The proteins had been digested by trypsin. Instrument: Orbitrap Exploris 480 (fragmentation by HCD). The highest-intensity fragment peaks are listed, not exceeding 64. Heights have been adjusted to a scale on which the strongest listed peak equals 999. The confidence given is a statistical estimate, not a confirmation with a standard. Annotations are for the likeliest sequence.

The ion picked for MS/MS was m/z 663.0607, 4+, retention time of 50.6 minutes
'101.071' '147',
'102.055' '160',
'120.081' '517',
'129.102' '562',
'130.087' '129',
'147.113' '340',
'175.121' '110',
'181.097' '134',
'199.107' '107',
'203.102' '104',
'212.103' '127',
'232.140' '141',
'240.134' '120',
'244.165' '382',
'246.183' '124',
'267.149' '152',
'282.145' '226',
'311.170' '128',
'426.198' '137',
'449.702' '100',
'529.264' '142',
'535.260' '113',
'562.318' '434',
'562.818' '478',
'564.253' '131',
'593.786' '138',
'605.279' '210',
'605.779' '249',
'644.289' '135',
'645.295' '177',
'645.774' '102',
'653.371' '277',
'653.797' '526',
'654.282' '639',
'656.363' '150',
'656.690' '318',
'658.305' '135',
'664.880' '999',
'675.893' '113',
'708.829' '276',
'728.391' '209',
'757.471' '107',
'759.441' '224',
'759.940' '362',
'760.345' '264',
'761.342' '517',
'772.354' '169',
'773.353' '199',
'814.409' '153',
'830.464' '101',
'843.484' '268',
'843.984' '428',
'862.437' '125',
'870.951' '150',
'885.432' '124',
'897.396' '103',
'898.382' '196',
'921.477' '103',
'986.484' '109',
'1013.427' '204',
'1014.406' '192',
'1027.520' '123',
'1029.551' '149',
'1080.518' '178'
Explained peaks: {"101.071": "immonium Q", "102.055": "a1+", "120.081": "immonium F", "175.121": "y1+", "240.134": "b2-H2O+", "529.264": "y9++", "593.786": "y10++", "644.289": "y5+", "658.305": "y11++", "708.829": "y12++", "760.345": "y19+++", "772.354": "y6+", "773.353": "y13++", "862.437": "b7+", "885.432": "y7+", "986.484": "y8+"}
Best match: EKLNETFNQETEEATLQNM(+15.99)HAR (very strong)
Modifications: oxidation on M19 | Calculated mass: 2648.2137 Da | Bond coverage: 12 of 21 | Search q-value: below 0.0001 | Observed mass: 2648.214 Da | Order not fixed by the main ion series: E1-L3, N4-F7, N8-Q9, N18-A21